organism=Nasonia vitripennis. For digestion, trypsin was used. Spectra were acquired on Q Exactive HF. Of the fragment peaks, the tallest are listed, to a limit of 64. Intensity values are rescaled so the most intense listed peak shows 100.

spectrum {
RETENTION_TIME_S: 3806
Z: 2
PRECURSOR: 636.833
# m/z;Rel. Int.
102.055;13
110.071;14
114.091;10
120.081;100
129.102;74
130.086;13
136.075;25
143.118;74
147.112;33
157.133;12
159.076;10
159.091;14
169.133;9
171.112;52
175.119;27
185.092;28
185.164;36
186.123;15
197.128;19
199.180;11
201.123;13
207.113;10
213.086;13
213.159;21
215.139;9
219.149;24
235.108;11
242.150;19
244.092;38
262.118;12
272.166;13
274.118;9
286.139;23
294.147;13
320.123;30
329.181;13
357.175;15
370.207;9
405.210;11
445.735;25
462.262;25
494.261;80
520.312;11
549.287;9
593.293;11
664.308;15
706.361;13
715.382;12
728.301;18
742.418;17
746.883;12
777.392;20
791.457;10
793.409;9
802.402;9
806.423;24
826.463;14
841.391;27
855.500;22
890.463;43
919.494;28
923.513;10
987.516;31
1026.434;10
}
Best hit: GIDPPSLDM(ox)LAK, probable
Modifications: oxidation on M9; Elemental formula: C55H93N13O19S; Theoretical neutral mass: 1271.6431 Da; Bonds covered: 6 of 11; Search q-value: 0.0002; Measured neutral mass: 1271.651 Da; Stretches of unproven order: G1-I2, S6-L7, D8-A11
Matched peaks: 129.102: y1-18 | 130.086: y1-17 | 143.118: a2 | 147.112: y1 | 171.112: b2 | 201.123: y2-17 | 286.139: b3 | 445.735: y8^2 | 462.262: y9-64^2 | 494.261: y9^2 | 593.293: y5 | 793.409: y7 | 826.463: y8-64 | 890.463: y8 | 923.513: y9-64 | 987.516: y9